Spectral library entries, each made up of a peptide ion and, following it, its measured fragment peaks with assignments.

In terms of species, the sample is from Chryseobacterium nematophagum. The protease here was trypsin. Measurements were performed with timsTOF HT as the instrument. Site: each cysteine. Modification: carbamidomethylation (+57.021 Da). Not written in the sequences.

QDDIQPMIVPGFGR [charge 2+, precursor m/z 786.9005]
(341.107 m/z, 53) [b3-H2O]
(359.119 m/z, 57) [b3]
(359.126 m/z, 93)
(385.259 m/z, 38)
(426.182 m/z, 125)
(444.211 m/z, 75) [a4]
(454.185 m/z, 89) [b4-H2O]
(469.168 m/z, 39)
(472.206 m/z, 206) [b4]
(489.230 m/z, 74)
(522.318 m/z, 46)
(533.282 m/z, 462) [y5]
(568.309 m/z, 33)
(582.258 m/z, 79) [b5-H2O]
(583.242 m/z, 41) [b5-NH3]
(584.272 m/z, 64)
(600.264 m/z, 141) [b5]
(632.352 m/z, 122) [y6]
(648.298 m/z, 52)
(661.331 m/z, 81)
(661.349 m/z, 43)
(680.281 m/z, 37) [b6-NH3]
(698.319 m/z, 34)
(729.385 m/z, 35)
(735.427 m/z, 69)
(745.434 m/z, 95) [y7]
(766.409 m/z, 227)
(771.379 m/z, 45)
(773.350 m/z, 36)
(773.416 m/z, 57)
(776.381 m/z, 34)
(777.874 m/z, 73)
(781.083 m/z, 37)
(808.435 m/z, 35)
(834.492 m/z, 65)
(853.448 m/z, 34)
(876.472 m/z, 101) [y8]
(880.988 m/z, 48)
(887.491 m/z, 39)
(923.410 m/z, 44)
(941.439 m/z, 51) [b8]
(956.982 m/z, 33)
(959.461 m/z, 47)
(963.534 m/z, 63)
(973.531 m/z, 999) [y9]
(973.534 m/z, 39)
(977.455 m/z, 62)
(994.559 m/z, 34)
(996.509 m/z, 82)
(1022.495 m/z, 61) [b9-H2O]
(1040.507 m/z, 120) [b9]
(1083.580 m/z, 88)
(1084.555 m/z, 44) [y10-NH3]
(1101.592 m/z, 157) [y10]
(1107.508 m/z, 70)
(1190.715 m/z, 46)
(1279.627 m/z, 41)
(1345.661 m/z, 33)
(1534.715 m/z, 40)
(1554.780 m/z, 240)
(1555.761 m/z, 116)
(1563.747 m/z, 42)
(1571.788 m/z, 385)
(1574.733 m/z, 115)
Reliability: confident, 99%